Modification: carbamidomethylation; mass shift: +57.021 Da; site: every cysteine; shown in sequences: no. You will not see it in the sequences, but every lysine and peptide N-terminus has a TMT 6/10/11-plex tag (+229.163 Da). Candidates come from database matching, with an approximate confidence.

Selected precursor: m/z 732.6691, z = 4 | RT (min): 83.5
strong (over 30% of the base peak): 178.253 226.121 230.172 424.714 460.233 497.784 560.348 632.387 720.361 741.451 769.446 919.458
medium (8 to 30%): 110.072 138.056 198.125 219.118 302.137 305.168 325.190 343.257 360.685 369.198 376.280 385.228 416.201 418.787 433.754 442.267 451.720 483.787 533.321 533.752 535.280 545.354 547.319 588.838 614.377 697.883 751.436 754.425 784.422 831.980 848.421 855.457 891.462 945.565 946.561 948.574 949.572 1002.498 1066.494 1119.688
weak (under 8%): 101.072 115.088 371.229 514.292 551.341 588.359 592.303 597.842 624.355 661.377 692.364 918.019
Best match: LTTSHPQVTAELVSDP(ox)ADSKK (uncertain)
Annotation: y1 376.280 | y6 1119.688 | y6++ 560.348 | y8++ 661.377 | y11++ 831.980 | y13++ 918.019 | b1 343.257 | b3 545.354 | b4 632.387 | b5 769.446 | b5++ 385.228 | b6++ 433.754 | b7++ 497.784 | b8++ 547.319 | b9++ 597.842 | b11++ 697.883 | b12++ 754.425 | y6-H2O++ 551.341 | b4-H2O 614.377 | b5-H2O 751.436 | b9-H2O++ 588.838 | b10-H2O++ 624.355 | a5 741.451 | int TAE 302.137 | int PQV 325.190 | imm. Q 101.072 | imm. H 110.072 | cleaved tag 230.172

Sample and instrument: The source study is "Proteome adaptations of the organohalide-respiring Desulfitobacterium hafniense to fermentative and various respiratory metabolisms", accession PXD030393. The biological material was derived from Desulfitobacterium hafniense DCB-2. Conditions of this sample: strain: DCB-2; material: cells; extract: OFF-Gel peptide fraction; fraction: 04. The proteins underwent trypsin digestion. Spectra were acquired by HCD fragmentation; the instrument was Orbitrap Fusion Lumos.